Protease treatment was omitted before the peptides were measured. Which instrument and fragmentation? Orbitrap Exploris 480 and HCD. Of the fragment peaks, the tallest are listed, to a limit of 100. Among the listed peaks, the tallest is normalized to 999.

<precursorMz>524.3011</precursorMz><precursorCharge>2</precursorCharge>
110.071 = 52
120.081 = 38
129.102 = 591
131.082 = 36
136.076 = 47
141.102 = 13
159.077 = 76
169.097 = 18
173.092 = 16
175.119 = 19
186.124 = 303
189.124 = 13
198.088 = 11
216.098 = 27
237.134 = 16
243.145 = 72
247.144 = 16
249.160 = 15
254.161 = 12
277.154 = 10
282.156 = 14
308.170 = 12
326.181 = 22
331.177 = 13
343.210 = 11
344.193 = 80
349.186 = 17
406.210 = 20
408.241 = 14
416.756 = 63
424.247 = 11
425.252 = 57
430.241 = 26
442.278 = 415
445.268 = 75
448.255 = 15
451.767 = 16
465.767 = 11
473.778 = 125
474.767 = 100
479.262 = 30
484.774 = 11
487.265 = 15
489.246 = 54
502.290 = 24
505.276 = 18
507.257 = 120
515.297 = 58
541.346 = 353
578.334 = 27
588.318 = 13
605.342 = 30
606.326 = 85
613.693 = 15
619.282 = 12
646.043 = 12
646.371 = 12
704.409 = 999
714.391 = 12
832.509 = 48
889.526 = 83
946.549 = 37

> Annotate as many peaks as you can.
189.12 (y2 +AV), 442.28 (y4 +PR), 541.35 (y5 +V), 704.41 (y6 +Y), 832.51 (y7 +K), 416.76 (y7²⁺), 889.53 (y8 +G), 445.27 (y8²⁺), 946.55 (y9 +G), 473.78 (y9²⁺), 159.08 (b2 +TG), 216.10 (b3 +G), 344.19 (b4 +K), 507.26 (b5 +Y), 606.33 (b6 +V), 430.24 (b8²⁺ +PR), 465.77 (b9²⁺ +A), 425.25 (y4-NH3), 408.24 (y7-NH3²⁺), 198.09 (b3-H2O), 326.18 (b4-H2O), 489.25 (b5-H2O), 588.32 (b6-H2O), 131.08 (a2), 479.26 (a5), 578.33 (a6), 515.30 (precursor-H2O²⁺), 186.12 (GK internal), 243.15 (GGK internal), 254.16 (PR internal), 349.19 (GKY internal), 406.21 (GGKY internal), 448.26 (GKYV internal), 136.08 (imm Y)

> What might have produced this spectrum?
TGGKYVPRAV (very strong)